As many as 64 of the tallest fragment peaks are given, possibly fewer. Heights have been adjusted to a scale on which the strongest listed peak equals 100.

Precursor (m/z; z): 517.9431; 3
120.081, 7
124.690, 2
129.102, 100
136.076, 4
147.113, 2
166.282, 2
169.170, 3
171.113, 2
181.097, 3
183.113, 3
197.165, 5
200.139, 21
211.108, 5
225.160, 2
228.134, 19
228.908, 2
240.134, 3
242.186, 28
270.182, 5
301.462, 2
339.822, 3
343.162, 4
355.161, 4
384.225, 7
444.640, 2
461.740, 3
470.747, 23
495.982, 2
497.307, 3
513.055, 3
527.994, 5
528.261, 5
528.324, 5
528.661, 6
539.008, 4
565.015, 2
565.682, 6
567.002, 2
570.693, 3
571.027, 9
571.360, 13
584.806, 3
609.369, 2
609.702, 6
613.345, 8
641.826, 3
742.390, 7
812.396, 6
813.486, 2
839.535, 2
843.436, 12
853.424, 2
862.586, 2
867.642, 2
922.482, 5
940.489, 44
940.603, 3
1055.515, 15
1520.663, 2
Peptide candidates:
  [Carbamidomethyl]-VLNIDPTEYRFK - 0.70
Fragment annotation: 129.102 = a_1, 940.489 = y_7, 242.186 = a_2, 470.747 = y_7^2, 200.139 = int. LN-CO, 228.134 = int. LN, 1055.515 = y_8, 843.436 = y_6, 613.345 = y_4, 384.225 = b_3, 742.390 = y_5, 120.081 = Imm-F, 528.261 = y_8^2, 270.182 = b_2, 922.482 = y_7-H2O, 136.076 = Imm-Y, 343.162 = int. NID, 641.826 = y_10^2, 584.806 = y_9^2, 497.307 = b_4, 461.740 = y_7-H2O^2, 147.113 = y_1

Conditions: The sample was prepared from Trichoplusia ni. Human UBR4/KCMF1/CALM1 E4 ubiquitin ligase complexes (wild type and deletions of the KCMF1 ZZ-DZB domain, the UBR4 BS2 domain or the UBR4 UBL domain) were purified from insect cells. LC-MS identified insect proteins that copurify with the complexes, looking for proteins lost on domain deletion. Digests with three proteases were used to map the native N-termini of the copurified proteins. Each run is a combined search result covering several complex variants. Conditions of this sample: strain: High Five cells; material: purified recombinant human UBR4/KCMF1/CALM1 complex with copurified insect proteins; extract: HisTrap affinity and size-exclusion purification. The digest was prepared with trypsin. Data were collected with HCD fragmentation on Orbitrap Exploris 480.